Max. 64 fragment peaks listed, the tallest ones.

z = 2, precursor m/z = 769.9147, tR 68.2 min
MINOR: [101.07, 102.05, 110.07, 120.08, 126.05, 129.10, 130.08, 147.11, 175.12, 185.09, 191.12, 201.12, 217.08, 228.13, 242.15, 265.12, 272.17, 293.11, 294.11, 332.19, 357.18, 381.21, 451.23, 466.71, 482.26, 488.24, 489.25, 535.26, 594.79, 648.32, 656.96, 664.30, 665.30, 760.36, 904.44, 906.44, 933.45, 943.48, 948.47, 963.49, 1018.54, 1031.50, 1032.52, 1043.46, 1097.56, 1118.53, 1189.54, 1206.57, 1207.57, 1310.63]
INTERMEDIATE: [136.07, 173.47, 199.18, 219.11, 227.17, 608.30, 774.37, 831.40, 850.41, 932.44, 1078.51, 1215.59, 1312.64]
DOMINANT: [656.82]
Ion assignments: {"102.05": "immonium E", "120.08": "immonium F", "175.12": "y1+", "185.09": "PS internal", "199.18": "a2+", "201.12": "VT internal", "227.17": "b2+", "381.21": "PPSV internal", "451.23": "y3+", "482.26": "PPSVT internal", "608.30": "y11++", "656.82": "y12++", "774.37": "y6+", "831.40": "y7+", "932.44": "y8+", "1031.50": "y9+", "1118.53": "y10+", "1215.59": "y11+", "1312.64": "y12+"}
Best match: ILPPSVTGPPEFER
Chance of being right: 99%
Formula: C71H111N17O21
Error: +0.5 ppm
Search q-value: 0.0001
Neutral mass: 1537.815 Da

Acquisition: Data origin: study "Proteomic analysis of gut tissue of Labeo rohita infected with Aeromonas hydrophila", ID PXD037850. Species: Labeo rohita. SDS lysis, FASP trypsin digestion, C18 tip cleanup; 1 ug peptides on Easy-nLC 1200 with Orbitrap Fusion, 120 min gradient, DDA, label-free quantification. Experimental condition: material: intestine tissue; treatment: vehicle (PBS injection); time: 48 hours post infection. Digestion protease: trypsin. MS instrument: Orbitrap Fusion | fragmentation: HCD.